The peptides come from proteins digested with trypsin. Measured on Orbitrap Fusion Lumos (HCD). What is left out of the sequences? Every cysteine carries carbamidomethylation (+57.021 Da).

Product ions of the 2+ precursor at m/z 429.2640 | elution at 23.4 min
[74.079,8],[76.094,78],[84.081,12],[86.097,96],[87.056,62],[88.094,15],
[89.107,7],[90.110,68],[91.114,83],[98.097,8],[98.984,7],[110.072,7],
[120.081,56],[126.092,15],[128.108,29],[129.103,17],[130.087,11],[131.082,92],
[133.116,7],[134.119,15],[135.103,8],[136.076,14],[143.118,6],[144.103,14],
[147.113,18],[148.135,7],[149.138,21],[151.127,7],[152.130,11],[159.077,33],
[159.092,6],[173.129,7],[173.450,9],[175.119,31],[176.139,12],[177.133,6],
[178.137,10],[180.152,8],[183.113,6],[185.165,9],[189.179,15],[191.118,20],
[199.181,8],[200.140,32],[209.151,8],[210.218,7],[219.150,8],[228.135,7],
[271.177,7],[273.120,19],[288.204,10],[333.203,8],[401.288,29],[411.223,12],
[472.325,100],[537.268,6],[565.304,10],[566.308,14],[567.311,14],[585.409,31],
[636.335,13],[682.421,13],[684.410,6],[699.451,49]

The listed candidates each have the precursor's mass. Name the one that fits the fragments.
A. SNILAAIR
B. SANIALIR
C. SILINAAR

B - SANIALIR. Count the b and y ions that match: 2 for A, 8 for B and 1 for C.

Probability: 99%
Peaks accounted for:
86.10 → immonium L/I
87.06 → immonium N
131.08 → a2
159.08 → b2
175.12 → y1
271.18 → y2-NH3
273.12 → b3
288.20 → y2
401.29 → y3
472.33 → y4
585.41 → y5
682.42 → y6-NH3
699.45 → y6